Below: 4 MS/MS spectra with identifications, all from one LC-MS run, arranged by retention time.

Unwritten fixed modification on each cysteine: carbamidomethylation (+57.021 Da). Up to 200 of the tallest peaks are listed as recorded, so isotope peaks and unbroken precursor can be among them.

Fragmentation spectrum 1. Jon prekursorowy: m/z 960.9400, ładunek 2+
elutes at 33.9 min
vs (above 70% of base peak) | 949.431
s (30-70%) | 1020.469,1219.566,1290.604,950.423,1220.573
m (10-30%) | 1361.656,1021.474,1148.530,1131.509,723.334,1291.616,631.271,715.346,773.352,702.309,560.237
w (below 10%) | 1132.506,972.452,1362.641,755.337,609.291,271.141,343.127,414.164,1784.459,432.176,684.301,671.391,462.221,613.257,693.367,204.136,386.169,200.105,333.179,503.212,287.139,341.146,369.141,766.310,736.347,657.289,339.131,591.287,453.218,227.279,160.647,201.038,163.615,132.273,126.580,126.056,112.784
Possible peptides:
#1 ADSSAQAAAQAPENFQ[Deamidated]EGK - firm, 99%
Chemical formula: C79H121N23O33
Fragment assignments: {"204.136": "y2", "333.179": "y3", "462.221": "y4", "609.291": "y5", "723.334": "y6", "949.431": "y8", "1020.469": "y9", "1148.530": "y10", "1219.566": "y11", "1290.604": "y12", "1361.656": "y13", "432.176": "b5", "560.237": "b6", "631.271": "b7", "702.309": "b8", "773.352": "b9", "972.452": "b11", "591.287": "y5-18", "1131.509": "y10-17", "736.347": "y14-18^2", "343.127": "b4-18", "414.164": "b5-18", "613.257": "b7-18", "684.301": "b8-18", "755.337": "b9-18", "200.105": "int. AQ", "271.141": "int. AQA", "287.139": "int. SAQ", "341.146": "int. PEN", "1021.474": "y9 13C", "1132.506": "y10-17 13C", "1220.573": "y11 13C", "1291.616": "y12 13C"}

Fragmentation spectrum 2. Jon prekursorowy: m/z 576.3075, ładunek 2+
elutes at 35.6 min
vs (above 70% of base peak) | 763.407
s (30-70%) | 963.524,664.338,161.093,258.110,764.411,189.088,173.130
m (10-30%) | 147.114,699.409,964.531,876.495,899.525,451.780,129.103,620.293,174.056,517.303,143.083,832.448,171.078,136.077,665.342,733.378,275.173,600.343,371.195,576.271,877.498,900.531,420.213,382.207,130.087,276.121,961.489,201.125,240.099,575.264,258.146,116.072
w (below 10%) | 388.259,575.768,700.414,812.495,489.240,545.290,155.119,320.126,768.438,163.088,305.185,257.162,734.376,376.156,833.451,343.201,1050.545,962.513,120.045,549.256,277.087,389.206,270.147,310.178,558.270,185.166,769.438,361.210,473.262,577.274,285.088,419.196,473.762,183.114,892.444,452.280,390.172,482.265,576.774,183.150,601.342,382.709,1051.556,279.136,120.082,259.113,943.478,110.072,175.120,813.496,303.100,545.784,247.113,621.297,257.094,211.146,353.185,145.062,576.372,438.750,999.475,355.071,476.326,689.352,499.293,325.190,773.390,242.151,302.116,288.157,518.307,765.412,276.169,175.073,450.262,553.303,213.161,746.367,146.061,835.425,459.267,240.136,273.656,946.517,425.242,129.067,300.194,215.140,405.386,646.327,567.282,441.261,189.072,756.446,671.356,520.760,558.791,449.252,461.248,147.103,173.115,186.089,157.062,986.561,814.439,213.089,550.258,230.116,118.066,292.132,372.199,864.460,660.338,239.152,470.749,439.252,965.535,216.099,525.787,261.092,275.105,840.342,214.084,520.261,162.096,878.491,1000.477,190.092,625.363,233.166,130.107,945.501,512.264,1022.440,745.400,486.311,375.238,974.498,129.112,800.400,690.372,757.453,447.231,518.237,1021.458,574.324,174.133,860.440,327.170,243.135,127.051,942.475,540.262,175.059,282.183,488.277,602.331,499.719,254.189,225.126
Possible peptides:
#1 TSSIVM[Oxidation]EIQK - firm, 99%
Chemical formula: C48H86N12O18S
Fragment assignments: {"147.114": "y1", "275.173": "y2", "388.259": "y3", "517.303": "y4", "664.338": "y5", "763.407": "y6", "382.207": "y6^2", "876.495": "y7", "438.750": "y7^2", "963.524": "y8", "482.265": "y8^2", "525.787": "y9^2", "189.088": "b2", "276.121": "b3", "389.206": "b4", "488.277": "b5", "129.103": "y1-18", "130.087": "y1-17", "257.162": "y2-18", "258.146": "y2-17", "499.293": "y4-18", "600.343": "y5-64", "646.327": "y5-18", "699.409": "y6-64", "745.400": "y6-18", "812.495": "y7-64", "899.525": "y8-64", "473.262": "y8-18^2", "986.561": "y9-64", "171.078": "b2-18", "258.110": "b3-18", "371.195": "b4-18", "161.093": "a2", "361.210": "a4", "157.062": "int. SS-18", "173.130": "int. SI-28", "175.073": "int. SS", "183.114": "int. SI-18", "185.166": "int. IV-28", "201.125": "int. SI", "213.161": "int. IV", "215.140": "int. EI-28", "225.126": "int. EI-18", "242.151": "int. IQ", "243.135": "int. EI", "247.113": "int. VM[Oxidation]", "270.147": "int. SSI-18", "277.087": "int. M[Oxidation]E", "282.183": "int. SIV-18", "288.157": "int. SSI", "300.194": "int. SIV", "376.156": "int. VM[Oxidation]E", "390.172": "int. M[Oxidation]EI", "447.231": "int. SIVM[Oxidation]", "489.240": "int. IVM[Oxidation]E", "130.107": "y1-18 13C", "162.096": "a2 13C", "174.133": "int. SI-28 13C", "190.092": "b2 13C", "259.113": "b3-18 13C", "372.199": "b4-18 13C", "382.709": "y6^2 13C", "439.252": "y7^2 13C", "473.762": "y8-18^2 13C", "518.307": "y4 13C", "601.342": "y5-64 13C", "665.342": "y5 13C", "700.414": "y6-64 13C", "764.411": "y6 13C", "765.412": "y6 13C2", "813.496": "y7-64 13C", "877.498": "y7 13C", "900.531": "y8-64 13C", "964.531": "y8 13C", "965.535": "y8 13C2"}

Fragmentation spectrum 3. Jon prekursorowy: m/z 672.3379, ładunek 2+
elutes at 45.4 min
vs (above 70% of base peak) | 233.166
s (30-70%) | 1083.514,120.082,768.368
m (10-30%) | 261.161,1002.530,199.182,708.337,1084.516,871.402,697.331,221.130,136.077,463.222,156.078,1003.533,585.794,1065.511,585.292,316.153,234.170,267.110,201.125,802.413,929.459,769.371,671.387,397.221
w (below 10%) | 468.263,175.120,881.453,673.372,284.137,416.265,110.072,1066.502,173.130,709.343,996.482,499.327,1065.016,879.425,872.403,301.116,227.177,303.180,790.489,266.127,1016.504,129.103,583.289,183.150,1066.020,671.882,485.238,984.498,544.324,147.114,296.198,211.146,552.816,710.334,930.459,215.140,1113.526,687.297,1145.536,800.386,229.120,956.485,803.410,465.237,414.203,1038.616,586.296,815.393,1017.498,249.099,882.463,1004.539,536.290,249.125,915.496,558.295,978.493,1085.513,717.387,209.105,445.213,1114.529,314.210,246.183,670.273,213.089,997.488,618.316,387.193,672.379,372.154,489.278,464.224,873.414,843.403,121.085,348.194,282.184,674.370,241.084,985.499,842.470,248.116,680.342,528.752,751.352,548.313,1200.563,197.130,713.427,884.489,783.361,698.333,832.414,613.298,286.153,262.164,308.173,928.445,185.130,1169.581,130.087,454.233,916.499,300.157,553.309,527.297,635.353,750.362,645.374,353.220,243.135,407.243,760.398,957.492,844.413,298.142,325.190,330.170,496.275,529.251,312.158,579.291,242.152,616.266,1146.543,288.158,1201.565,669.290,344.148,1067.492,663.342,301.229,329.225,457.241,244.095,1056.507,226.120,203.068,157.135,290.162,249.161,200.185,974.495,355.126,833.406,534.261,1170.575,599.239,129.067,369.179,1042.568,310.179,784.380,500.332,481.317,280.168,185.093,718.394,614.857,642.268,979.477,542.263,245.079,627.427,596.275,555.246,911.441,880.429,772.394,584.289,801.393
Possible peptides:
#1 FISDIANDALQH - firm, 99%
Chemical formula: C59H90N16O20
Fragment assignments: {"156.078": "y1", "284.137": "y2", "397.221": "y3", "468.263": "y4", "583.289": "y5", "697.331": "y6", "768.368": "y7", "881.453": "y8", "996.482": "y9", "1083.514": "y10", "542.263": "y10^2", "261.161": "b2", "348.194": "b3", "463.222": "b4", "266.127": "y2-18", "267.110": "y2-17", "750.362": "y7-18", "1065.511": "y10-18", "445.213": "b4-18", "558.295": "b5-18", "233.166": "a2", "157.135": "int. IA-28", "173.130": "int. IS-28", "185.130": "int. IA", "201.125": "int. IS", "203.068": "int. SD", "229.120": "int. DI", "242.152": "int. LQ", "298.142": "int. ISD-18", "300.157": "int. DIA", "301.116": "int. AND", "316.153": "int. ISD", "372.154": "int. ANDA", "387.193": "int. SDIA", "414.203": "int. DIAN", "110.072": "imm(H)", "120.082": "imm(F)", "121.085": "imm(F) 13C", "234.170": "a2 13C", "262.164": "b2 13C", "464.224": "b4 13C", "584.289": "y5 13C", "698.333": "y6 13C", "769.371": "y7 13C", "882.463": "y8 13C", "997.488": "y9 13C", "1084.516": "y10 13C", "1085.513": "y10 13C2"}

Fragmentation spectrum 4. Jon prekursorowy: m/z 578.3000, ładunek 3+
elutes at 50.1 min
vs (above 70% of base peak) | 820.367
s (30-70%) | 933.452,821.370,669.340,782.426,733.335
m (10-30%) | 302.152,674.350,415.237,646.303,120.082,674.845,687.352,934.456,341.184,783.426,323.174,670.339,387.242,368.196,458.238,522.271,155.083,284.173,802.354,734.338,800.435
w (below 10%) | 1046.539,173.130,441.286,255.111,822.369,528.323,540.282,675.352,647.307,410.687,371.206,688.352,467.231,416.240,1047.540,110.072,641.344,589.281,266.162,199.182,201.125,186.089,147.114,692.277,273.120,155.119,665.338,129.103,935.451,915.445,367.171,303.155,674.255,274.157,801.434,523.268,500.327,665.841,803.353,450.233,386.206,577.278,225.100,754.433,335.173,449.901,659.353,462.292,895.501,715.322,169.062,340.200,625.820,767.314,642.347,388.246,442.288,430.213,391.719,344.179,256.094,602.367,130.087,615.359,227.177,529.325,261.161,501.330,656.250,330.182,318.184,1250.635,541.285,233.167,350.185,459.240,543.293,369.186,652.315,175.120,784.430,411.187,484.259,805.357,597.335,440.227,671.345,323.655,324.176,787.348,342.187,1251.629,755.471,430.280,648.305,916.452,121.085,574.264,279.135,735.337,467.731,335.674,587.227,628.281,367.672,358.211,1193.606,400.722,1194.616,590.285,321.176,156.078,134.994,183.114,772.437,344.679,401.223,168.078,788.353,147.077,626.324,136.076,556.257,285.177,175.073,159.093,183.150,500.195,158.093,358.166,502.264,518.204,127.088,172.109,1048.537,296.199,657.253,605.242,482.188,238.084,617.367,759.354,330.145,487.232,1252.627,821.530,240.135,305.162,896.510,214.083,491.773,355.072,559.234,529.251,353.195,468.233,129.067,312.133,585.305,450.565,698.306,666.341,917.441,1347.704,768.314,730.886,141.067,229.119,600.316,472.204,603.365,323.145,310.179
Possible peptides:
#1 QGSIPGFLISSGMSSHK - firm, 99%
Chemical formula: C75H121N21O24S
Fragment assignments: {"147.114": "y1", "284.173": "y2", "371.206": "y3", "458.238": "y4", "589.281": "y5", "646.303": "y6", "323.655": "y6^2", "733.335": "y7", "367.171": "y7^2", "820.367": "y8", "410.687": "y8^2", "933.452": "y9", "467.231": "y9^2", "1046.539": "y10", "1193.606": "y11", "1250.635": "y12", "625.820": "y12^2", "674.350": "y13^2", "730.886": "y14^2", "186.089": "b2", "273.120": "b3", "386.206": "b4", "540.282": "b6", "687.352": "b7", "800.435": "b8", "129.103": "y1-18", "130.087": "y1-17", "266.162": "y2-18", "353.195": "y3-18", "440.227": "y4-18", "715.322": "y7-18", "358.166": "y7-18^2", "802.354": "y8-18", "915.445": "y9-18", "665.338": "y13-18^2", "168.078": "b2-18", "169.062": "b2-17", "255.111": "b3-18", "256.094": "b3-17", "368.196": "b4-18", "522.271": "b6-18", "669.340": "b7-18", "782.426": "b8-18", "158.093": "a2", "358.211": "a4", "659.353": "a7", "772.437": "a8", "127.088": "int. PG-28", "147.077": "int. SS-28", "155.083": "int. PG", "173.130": "int. SI-28", "175.073": "int. SS", "183.114": "int. SI-18", "199.182": "int. LI-28", "201.125": "int. SI", "225.100": "int. SH", "227.177": "int. LI", "233.167": "int. FL-28", "261.161": "int. FL", "302.152": "int. PGF", "312.133": "int. SSH", "318.184": "int. GFL", "415.237": "int. IPGF", "528.323": "int. PGFLI", "615.359": "int. PGFLIS", "110.072": "imm(H)", "120.082": "imm(F)", "121.085": "imm(F) 13C", "285.177": "y2 13C", "303.155": "int. PGF 13C", "367.672": "y7^2 13C", "411.187": "y8^2 13C", "416.240": "int. IPGF 13C", "459.240": "y4 13C", "467.731": "y9^2 13C", "468.233": "y9^2 13C2", "529.325": "int. PGFLI 13C", "541.285": "b6 13C", "590.285": "y5 13C", "626.324": "y12^2 13C", "647.307": "y6 13C", "648.305": "y6 13C2", "665.841": "y13-18^2 13C", "666.341": "y13-18^2 13C2", "670.339": "b7-18 13C", "671.345": "b7-18 13C2", "688.352": "b7 13C", "734.338": "y7 13C", "735.337": "y7 13C2", "783.426": "b8-18 13C", "784.430": "b8-18 13C2", "801.434": "b8 13C", "803.353": "y8-18 13C", "821.370": "y8 13C", "822.369": "y8 13C2", "916.452": "y9-18 13C", "934.456": "y9 13C", "1047.540": "y10 13C", "1048.537": "y10 13C2", "1194.616": "y11 13C", "1251.629": "y12 13C", "1252.627": "y12 13C2"}

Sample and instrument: Source species: Homo sapiens. The data were collected using HCD fragmentation.